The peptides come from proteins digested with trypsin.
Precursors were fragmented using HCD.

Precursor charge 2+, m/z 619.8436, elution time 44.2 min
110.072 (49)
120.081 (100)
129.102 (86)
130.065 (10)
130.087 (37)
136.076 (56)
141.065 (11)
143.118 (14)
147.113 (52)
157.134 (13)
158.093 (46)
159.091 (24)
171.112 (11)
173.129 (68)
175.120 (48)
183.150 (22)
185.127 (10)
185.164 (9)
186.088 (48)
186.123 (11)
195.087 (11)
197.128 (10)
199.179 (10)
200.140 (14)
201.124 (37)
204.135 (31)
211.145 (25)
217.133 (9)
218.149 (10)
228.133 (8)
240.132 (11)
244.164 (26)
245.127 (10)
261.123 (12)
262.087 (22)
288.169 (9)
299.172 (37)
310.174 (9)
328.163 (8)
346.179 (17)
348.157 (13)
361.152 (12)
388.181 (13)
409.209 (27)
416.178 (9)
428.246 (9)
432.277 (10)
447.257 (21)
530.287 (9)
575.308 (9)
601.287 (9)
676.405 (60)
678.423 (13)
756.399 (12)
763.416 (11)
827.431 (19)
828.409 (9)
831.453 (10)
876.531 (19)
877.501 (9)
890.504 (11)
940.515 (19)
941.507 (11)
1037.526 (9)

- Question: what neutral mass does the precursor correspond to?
  The neutral mass is 1237.673 Da, from (m/z − 1.00728) × 2.

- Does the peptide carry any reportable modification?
  Yes. Modification(s): oxidation on M7.

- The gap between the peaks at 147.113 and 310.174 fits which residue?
  The gap amounts to 163.061; the matching residue is tyrosine (Y) at residue mass 163.063.

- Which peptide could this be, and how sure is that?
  {"NAILAVM(+15.99)SIYK": "high"}

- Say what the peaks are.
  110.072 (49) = unassigned
120.081 (100) = unassigned
129.102 (86) = y_1-H2O+
130.065 (10) = unassigned
130.087 (37) = y_1-NH3+
136.076 (56) = imm(Y)
141.065 (11) = unassigned
143.118 (14) = unassigned
147.113 (52) = y_1+
157.134 (13) = unassigned
158.093 (46) = a_2+
159.091 (24) = unassigned
171.112 (11) = unassigned
173.129 (68) = unassigned
175.120 (48) = unassigned
183.150 (22) = unassigned
185.127 (10) = unassigned
185.164 (9) = unassigned
186.088 (48) = b_2+
186.123 (11) = unassigned
195.087 (11) = unassigned
197.128 (10) = unassigned
199.179 (10) = unassigned
200.140 (14) = unassigned
201.124 (37) = unassigned
204.135 (31) = unassigned
211.145 (25) = unassigned
217.133 (9) = unassigned
218.149 (10) = unassigned
228.133 (8) = unassigned
240.132 (11) = unassigned
244.164 (26) = unassigned
245.127 (10) = unassigned
261.123 (12) = unassigned
262.087 (22) = unassigned
288.169 (9) = unassigned
299.172 (37) = b_3+
310.174 (9) = y_2+
328.163 (8) = unassigned
346.179 (17) = unassigned
348.157 (13) = int(M(+15.99)SI)
361.152 (12) = unassigned
388.181 (13) = unassigned
409.209 (27) = unassigned
416.178 (9) = unassigned
428.246 (9) = unassigned
432.277 (10) = unassigned
447.257 (21) = unassigned
530.287 (9) = unassigned
575.308 (9) = unassigned
601.287 (9) = unassigned
676.405 (60) = unassigned
678.423 (13) = unassigned
756.399 (12) = y_6+
763.416 (11) = unassigned
827.431 (19) = y_7+
828.409 (9) = unassigned
831.453 (10) = unassigned
876.531 (19) = unassigned
877.501 (9) = unassigned
890.504 (11) = unassigned
940.515 (19) = y_8+
941.507 (11) = unassigned
1037.526 (9) = unassigned

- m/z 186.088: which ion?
  The peak at m/z 186.088 is b_2+: the first 2 residues (NA), charge 1+.

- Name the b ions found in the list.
  b2 and b3.